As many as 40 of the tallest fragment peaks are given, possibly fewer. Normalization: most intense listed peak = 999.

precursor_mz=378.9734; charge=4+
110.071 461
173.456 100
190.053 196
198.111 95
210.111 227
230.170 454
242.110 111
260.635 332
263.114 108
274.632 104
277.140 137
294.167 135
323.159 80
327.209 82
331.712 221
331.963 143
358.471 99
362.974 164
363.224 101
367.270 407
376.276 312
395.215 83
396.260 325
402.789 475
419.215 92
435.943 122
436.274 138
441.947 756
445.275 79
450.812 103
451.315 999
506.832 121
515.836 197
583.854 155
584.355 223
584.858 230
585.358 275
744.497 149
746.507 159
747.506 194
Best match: [+42.0106]-M[+15.9949]HREPAK[+229.1629]K[+229.1629]
Confidence: 0.99
Runners-up: none close
Theoretical neutral mass: 1511.8648 Da
Explained intensity: 65%
Cleavages seen: 7 of 7
Taxon: Homo sapiens
Observed mass: 1511.864 Da
Peak identities:
110.071 461 imm(H)
173.456 100 unassigned
190.053 196 b1+
198.111 95 unassigned
210.111 227 unassigned
230.170 454 intact tag
242.110 111 b3++
260.635 332 unassigned
263.114 108 b2-CH4SO+
274.632 104 unassigned
277.140 137 unassigned
294.167 135 HR internal
323.159 80 unassigned
327.209 82 unassigned
331.712 221 y7++++
331.963 143 y7++++ iso1
358.471 99 unassigned
362.974 164 p-CH4SO++++
363.224 101 p-CH4SO++++ iso1
367.270 407 y2++
376.276 312 y1+
395.215 83 unassigned
396.260 325 y6+++
402.789 475 y3++
419.215 92 b3-CH4SO+
435.943 122 unassigned
436.274 138 unassigned
441.947 756 y7+++
445.275 79 unassigned
450.812 103 unassigned
451.315 999 y4++
506.832 121 y5-H2O++
515.836 197 y5++
583.854 155 unassigned
584.355 223 unassigned
584.858 230 unassigned
585.358 275 unassigned
744.497 149 unassigned
746.507 159 unassigned
747.506 194 unassigned

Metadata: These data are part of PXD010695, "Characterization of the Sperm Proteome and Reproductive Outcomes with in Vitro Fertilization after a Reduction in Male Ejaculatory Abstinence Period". Material from Homo sapiens was analysed. Recorded for this sample: material: sperm from semen; clinical group: normal. Enzyme: trypsin. Spectra were recorded on Orbitrap Fusion using HCD fragmentation.